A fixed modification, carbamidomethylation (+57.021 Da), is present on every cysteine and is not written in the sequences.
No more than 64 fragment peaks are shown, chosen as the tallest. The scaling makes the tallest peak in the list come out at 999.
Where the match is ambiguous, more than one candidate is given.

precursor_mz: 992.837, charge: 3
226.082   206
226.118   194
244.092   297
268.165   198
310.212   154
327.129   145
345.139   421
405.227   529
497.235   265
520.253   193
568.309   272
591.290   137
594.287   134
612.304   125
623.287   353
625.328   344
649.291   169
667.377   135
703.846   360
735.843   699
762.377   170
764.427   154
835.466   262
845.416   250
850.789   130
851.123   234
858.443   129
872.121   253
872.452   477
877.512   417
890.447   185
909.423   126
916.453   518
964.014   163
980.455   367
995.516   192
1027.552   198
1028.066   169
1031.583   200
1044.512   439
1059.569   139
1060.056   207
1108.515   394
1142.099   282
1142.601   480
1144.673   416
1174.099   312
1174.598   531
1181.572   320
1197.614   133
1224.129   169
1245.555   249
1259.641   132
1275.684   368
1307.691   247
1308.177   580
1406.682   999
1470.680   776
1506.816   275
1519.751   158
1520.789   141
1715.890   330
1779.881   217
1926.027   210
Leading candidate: SSSTPAVGGDKPLPVLPQHQAM[Oxidation]IEDMVR
Match probability: 99%
Other possibilities: none found
Modified residues: oxidation on M22 | Intensity explained: 68% | Cleavages seen: 14 of 27 | Source protein: ATP synthase subunit b (MEDL_26226, A0A8S3S1F7) | Location: 30-57 | Precursor neutral mass: 2975.489 Da | Order not shown by the fragments: S1-T4, P5-V7, G8-D10, P12-L13, P14-L16, P17-Q18, M26-R28
Peak annotations: 1406.68 y12-CH4SO; 1470.68 y12; 735.84 y12^2; 1174.60 y21^2 iso1; 405.23 y3; 916.45 y8-CH4SO; 1142.60 y21-CH4SO^2 iso1; 1044.51 y9-CH4SO; 345.14 b4-H2O; 1108.52 y9; 1275.68 y24-CH4SO^2; 980.46 y8; 703.85 y12-CH4SO^2; 623.29 y10^2; 1715.89 y15-CH4SO; 1181.57 y10-CH4SO; 1174.10 y21^2; 244.09 b3-H2O; 1142.10 y21-CH4SO^2; 1506.82 b16; 497.24 internal-PAVGGD; 845.42 y7-CH4SO; 1245.56 y10; 1307.69 y24^2; 1779.88 y15; 1926.03 y17-CH4SO; 268.17 internal-PAV; 520.25 y4; 995.52 y17^2; 890.45 y15^2; 762.38 y6; 649.29 y5; 310.21 internal-LPV; 1059.57 y18^2; 591.29 y10-CH4SO^2; 1197.61 b13; 858.44 y15-CH4SO^2; 909.42 y7; 612.30 b7-H2O

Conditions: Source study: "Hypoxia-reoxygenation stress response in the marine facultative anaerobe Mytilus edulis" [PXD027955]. The sample was prepared from Mytilus edulis. Experimental condition: material: digestive gland mitochondria; extract: phosphoprotein enrichment; treatment: hypoxia-reoxygenation (10 min anoxia, 15 min reoxygenation). Digested with trypsin. The spectra were recorded on Q Exactive.